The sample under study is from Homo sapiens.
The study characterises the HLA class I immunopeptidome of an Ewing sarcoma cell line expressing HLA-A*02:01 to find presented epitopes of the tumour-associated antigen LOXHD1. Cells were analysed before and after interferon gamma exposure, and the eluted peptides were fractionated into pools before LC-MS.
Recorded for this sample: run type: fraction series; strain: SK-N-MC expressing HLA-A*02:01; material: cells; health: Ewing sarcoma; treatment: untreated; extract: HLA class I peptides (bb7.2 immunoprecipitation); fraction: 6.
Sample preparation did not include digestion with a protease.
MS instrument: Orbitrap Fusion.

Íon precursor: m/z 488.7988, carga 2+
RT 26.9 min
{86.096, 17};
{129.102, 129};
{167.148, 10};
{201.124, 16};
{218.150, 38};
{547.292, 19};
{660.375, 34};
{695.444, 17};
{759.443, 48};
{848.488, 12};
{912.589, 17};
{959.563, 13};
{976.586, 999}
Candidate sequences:
- KM[Oxidation]TVAIVKA | probable, 90%
Theoretical neutral mass: 975.5787 Da
Precursor error: +4.5 ppm
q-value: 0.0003
Species: Homo sapiens
Observed mass: 975.583 Da
Residues the ladder does not order: M2-A5, K8-A9
Peak identities: 218.150 = y2+ +KA; 848.488 = y8+; 547.292 = b5+; 660.375 = b6+ +I; 759.443 = b7+ +V; 201.124 = y2-NH3+; 695.444 = b7-CH4SO+; 976.586 = parent+; 86.096 = immonium L/I